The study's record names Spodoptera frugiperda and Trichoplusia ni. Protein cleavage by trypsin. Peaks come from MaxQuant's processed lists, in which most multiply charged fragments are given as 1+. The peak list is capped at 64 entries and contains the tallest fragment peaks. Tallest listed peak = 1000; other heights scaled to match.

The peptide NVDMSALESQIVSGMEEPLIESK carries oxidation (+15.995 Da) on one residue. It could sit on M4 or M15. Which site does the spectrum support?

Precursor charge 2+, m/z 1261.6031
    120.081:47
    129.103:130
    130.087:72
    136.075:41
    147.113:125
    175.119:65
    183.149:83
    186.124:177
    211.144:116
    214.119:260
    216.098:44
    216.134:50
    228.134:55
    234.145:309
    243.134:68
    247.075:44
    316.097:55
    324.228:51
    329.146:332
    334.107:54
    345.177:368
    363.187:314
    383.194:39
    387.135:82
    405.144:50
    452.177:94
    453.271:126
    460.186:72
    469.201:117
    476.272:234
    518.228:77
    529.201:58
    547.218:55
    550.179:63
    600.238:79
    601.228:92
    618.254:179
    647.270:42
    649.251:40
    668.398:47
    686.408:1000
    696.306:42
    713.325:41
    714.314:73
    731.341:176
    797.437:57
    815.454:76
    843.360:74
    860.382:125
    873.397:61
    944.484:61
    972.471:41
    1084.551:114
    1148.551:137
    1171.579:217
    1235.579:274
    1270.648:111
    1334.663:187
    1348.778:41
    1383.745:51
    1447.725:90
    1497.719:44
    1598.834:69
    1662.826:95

The fragment evidence, b6 at 618.254, y11 at 1235.579 and y12 at 1334.663, agrees with M15 but not with M4. Assigned site M15: NVDMSALESQIVSGM(ox)EEPLIESK.

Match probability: 99%
Assigned peaks:
147.11: y1
234.15: y2
363.19: y3
476.27: y4
686.41: y6
815.45: y7
1148.55: y10
1235.58: y11
1334.66: y12
1447.73: y13
1662.83: y15
214.12: b2
329.15: b3
460.19: b4
547.22: b5
618.25: b6
731.34: b7
860.38: b8
129.10: y1-H2O
130.09: y1-NH3
216.13: y2-H2O
345.18: y3-H2O
668.40: y6-H2O
797.44: y7-H2O
1084.55: y10-CH4SO
1171.58: y11-CH4SO
1270.65: y12-CH4SO
1383.75: y13-CH4SO
1598.83: y15-CH4SO
601.23: b6-NH3
713.33: b7-H2O
714.31: b7-NH3
843.36: b8-NH3
186.12: a2
183.15: internal PL-CO
211.14: internal PL
216.10: internal SQ
243.13: internal LE
247.08: internal DM
316.10: internal DMS-H2O
324.23: internal PLI
334.11: internal DMS
405.14: internal DMSA
453.27: internal EPLI